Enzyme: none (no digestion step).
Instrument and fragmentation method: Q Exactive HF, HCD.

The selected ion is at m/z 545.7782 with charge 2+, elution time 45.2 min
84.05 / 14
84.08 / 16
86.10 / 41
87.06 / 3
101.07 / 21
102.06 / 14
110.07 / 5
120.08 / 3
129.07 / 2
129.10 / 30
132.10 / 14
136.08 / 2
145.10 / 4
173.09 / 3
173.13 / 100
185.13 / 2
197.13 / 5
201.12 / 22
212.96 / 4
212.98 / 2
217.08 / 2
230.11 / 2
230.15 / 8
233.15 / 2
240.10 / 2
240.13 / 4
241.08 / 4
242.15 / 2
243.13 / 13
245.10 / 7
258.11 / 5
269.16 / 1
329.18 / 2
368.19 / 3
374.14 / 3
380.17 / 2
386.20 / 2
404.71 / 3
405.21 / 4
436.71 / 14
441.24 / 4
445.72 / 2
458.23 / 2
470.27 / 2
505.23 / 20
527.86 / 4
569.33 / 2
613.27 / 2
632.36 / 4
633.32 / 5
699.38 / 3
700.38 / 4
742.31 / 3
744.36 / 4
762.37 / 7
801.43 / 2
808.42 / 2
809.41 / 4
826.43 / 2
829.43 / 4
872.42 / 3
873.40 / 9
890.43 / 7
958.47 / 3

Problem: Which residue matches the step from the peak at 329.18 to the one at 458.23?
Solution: The gap comes to 129.05. The residue that fits is glutamate (E), residue mass 129.04.

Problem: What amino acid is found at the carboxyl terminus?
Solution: L/I (leucine or isoleucine).

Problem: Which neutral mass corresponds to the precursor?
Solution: 1089.542 Da, the result of (m/z minus 1.00728) times 2.

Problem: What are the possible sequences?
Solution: SLQEKPM(ox)EI (prob. 99%)

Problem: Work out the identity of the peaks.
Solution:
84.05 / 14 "Imm-E-18"
84.08 / 16 "Imm-K-17"
86.10 / 41 "Imm-L/I"
87.06 / 3 "unassigned"
101.07 / 21 "Imm-Q"
102.06 / 14 "Imm-E"
110.07 / 5 "unassigned"
120.08 / 3 "unassigned"
129.07 / 2 "unassigned"
129.10 / 30 "unassigned"
132.10 / 14 "y1"
136.08 / 2 "unassigned"
145.10 / 4 "unassigned"
173.09 / 3 "unassigned"
173.13 / 100 "a2"
185.13 / 2 "unassigned"
197.13 / 5 "unassigned"
201.12 / 22 "b2"
212.96 / 4 "unassigned"
212.98 / 2 "unassigned"
217.08 / 2 "unassigned"
230.11 / 2 "QE-28 internal"
230.15 / 8 "unassigned"
233.15 / 2 "unassigned"
240.10 / 2 "QE-18 internal"
240.13 / 4 "unassigned"
241.08 / 4 "unassigned"
242.15 / 2 "LQ internal"
243.13 / 13 "y2-18"
245.10 / 7 "PM(ox) internal"
258.11 / 5 "QE internal"
269.16 / 1 "unassigned"
329.18 / 2 "b3"
368.19 / 3 "QEK-18 internal"
374.14 / 3 "PM(ox)E internal"
380.17 / 2 "unassigned"
386.20 / 2 "QEK internal"
404.71 / 3 "unassigned"
405.21 / 4 "unassigned"
436.71 / 14 "y7-18^2"
441.24 / 4 "y4-64"
445.72 / 2 "y7^2"
458.23 / 2 "b4"
470.27 / 2 "unassigned"
505.23 / 20 "y4"
527.86 / 4 "unassigned"
569.33 / 2 "y5-64"
613.27 / 2 "unassigned"
632.36 / 4 "unassigned"
633.32 / 5 "y5"
699.38 / 3 "unassigned"
700.38 / 4 "unassigned"
742.31 / 3 "unassigned"
744.36 / 4 "y6-18"
762.37 / 7 "y6"
801.43 / 2 "unassigned"
808.42 / 2 "unassigned"
809.41 / 4 "unassigned"
826.43 / 2 "y7-64"
829.43 / 4 "unassigned"
872.42 / 3 "y7-18"
873.40 / 9 "y7-17"
890.43 / 7 "y7"
958.47 / 3 "unassigned"